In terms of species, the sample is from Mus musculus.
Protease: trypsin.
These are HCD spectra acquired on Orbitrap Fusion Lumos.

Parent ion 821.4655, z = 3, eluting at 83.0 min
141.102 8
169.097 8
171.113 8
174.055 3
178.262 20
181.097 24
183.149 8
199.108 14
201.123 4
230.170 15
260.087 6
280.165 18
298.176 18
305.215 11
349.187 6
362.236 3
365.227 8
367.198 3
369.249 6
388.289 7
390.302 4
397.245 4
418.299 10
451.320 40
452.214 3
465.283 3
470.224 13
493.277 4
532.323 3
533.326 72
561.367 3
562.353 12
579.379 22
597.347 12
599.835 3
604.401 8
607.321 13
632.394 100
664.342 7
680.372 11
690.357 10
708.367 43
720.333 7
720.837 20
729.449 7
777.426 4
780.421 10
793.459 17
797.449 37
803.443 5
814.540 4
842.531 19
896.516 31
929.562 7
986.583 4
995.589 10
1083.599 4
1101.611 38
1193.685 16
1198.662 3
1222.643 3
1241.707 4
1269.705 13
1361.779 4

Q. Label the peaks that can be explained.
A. y1 +K(+304.21) 451.320 | y2 +Q 579.379 | y3 +W(+31.99) 797.449 | y4 +V 896.516 | y5 +V 995.589 | y7 +PT 1193.685 | y7^2 597.347 | y9 +PA 1361.779 | b1 +(+304.21)-L 418.299 | b2 +D 533.326 | b3 +V 632.394 | b4 +P 729.449 | b5 +I 842.531 | b6 +S 929.562 | b7 +G 986.583 | b8 +D 1101.611 | b9 +P 1198.662 | b10 +A 1269.705 | y2-H2O 561.367 | y2-NH3 562.353 | y3-NH3 780.421 | b8-H2O 1083.599 | a1 390.302 | a3 604.401 | a5 814.540 | a10 1241.707 | int. PA-CO 141.102 | int. PA 169.097 | int. PT-CO 171.113 | int. PT-H2O 181.097 | int. PT 199.108 | int. IS 201.123 | int. SGD 260.087 | int. PIS-H2O 280.165 | int. PIS 298.176 | int. PAPT 367.198 | int. VPIS 397.245 | int. PISGD 470.224 | whole tag 305.215

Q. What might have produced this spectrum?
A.
  (+304.21)-LDVPISGDPAPTVVW(+31.99)QK(+304.21) (fairly confident)

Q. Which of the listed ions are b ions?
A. b1, b2, b3, b4, b5, b6, b7, b8, b9 and b10.

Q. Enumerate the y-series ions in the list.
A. y1, y2, y3, y4, y5, y7 and y9.

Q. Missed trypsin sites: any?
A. Count: 0.

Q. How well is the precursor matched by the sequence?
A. Taking 821.4644 as the calculated m/z, the error equals +1.3 ppm.